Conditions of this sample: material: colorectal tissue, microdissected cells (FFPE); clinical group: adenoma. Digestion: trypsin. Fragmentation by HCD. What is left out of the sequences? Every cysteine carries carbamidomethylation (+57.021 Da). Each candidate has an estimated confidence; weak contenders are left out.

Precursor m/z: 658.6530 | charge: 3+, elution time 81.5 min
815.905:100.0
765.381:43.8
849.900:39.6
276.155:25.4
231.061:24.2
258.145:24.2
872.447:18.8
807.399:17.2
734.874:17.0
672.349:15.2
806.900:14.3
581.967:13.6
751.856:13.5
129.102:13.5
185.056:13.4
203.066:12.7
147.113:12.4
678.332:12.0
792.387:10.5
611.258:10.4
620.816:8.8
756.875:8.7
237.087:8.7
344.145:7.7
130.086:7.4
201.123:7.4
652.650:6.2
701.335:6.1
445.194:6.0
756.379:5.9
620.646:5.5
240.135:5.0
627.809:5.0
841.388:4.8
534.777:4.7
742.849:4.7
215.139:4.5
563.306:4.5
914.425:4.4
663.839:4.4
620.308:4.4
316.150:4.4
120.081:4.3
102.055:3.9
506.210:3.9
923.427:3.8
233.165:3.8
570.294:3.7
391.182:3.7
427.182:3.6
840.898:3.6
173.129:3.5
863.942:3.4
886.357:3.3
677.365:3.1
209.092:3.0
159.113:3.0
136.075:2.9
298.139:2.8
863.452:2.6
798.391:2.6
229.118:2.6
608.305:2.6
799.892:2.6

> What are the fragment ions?
- 147.113: y1 +K
- 276.155: y2 +E
- 391.182: y3 +N[Deamidated]
- 506.210: y4 +D
- 672.349: y11++
- 765.381: y13++ +GE
- 815.905: y14++ +T
- 872.447: y15++ +I
- 581.967: y15+++
- 620.308: y16+++ +D
- 231.061: b2 +DD
- 344.145: b3 +I
- 445.194: b4 +T
- 841.388: b8
- 677.365: b12++
- 734.874: b13++ +D
- 792.387: b14++ +D
- 849.900: b15++ +N[Deamidated]
- 914.425: b16++ +E
- 129.102: y1-H2O
- 130.086: y1-NH3
- 258.145: y2-H2O
- 663.839: y11-NH3++
- 756.379: y13-H2O++
- 756.875: y13-NH3++
- 806.900: y14-H2O++
- 807.399: y14-NH3++
- 863.942: y15-NH3++
- 427.182: b4-H2O
- 840.898: b15-H2O++
- 203.066: a2
- 316.150: a3
- 652.650: p-H2O+++
- 201.123: internal-DI-CO
- 215.139: internal-IT
- 229.118: internal-DI
- 102.055: imm(E)
- 620.646: y16+++ isotope

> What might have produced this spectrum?
DDITGEPLIRRSDDN[Deamidated]EK (high, 99%)